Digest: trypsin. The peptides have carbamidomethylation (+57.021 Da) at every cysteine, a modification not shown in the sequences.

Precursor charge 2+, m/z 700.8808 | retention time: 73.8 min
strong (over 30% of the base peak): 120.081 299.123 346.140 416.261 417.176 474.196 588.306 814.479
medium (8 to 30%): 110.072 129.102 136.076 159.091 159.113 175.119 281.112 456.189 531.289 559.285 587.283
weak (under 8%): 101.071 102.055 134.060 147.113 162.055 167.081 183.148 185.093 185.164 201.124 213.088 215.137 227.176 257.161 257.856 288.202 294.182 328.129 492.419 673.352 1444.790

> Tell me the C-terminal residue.
Arginine [R].

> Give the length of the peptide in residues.
The peptide has 13 residues.

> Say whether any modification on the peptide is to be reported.
Yes. On the peptide: cyclisation to pyroglutamate on the N-terminus.

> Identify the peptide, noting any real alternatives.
{"[Gln->pyro-Glu]-QSFAGIIIGDQIR": "99%"}

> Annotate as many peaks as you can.
imm Q	101.071
imm F	120.081
y1	175.119
internal II	227.176
y2	288.202
b3-H2O	328.129
b3	346.140
y3	416.261
b4	417.176
b5-H2O	456.189
b5	474.196
y4	531.289
a6	559.285
b6	587.283
y5	588.306
y7	814.479

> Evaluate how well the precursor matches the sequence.
The theoretical m/z is 700.8803, which gives an error of +0.8 ppm.

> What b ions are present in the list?
b3, b4, b5 and b6.